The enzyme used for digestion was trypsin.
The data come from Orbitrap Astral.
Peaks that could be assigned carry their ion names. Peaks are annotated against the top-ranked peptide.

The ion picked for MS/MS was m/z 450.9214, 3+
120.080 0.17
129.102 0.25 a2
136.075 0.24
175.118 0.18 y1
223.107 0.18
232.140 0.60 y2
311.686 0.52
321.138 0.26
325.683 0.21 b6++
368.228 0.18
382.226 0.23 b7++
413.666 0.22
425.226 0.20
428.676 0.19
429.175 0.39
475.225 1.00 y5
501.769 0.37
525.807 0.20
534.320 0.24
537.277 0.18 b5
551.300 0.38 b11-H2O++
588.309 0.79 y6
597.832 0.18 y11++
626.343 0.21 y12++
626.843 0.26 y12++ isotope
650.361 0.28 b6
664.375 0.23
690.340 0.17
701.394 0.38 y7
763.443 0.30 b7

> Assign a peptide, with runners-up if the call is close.
VGKDHLLIGADGR
Est. probability: 99%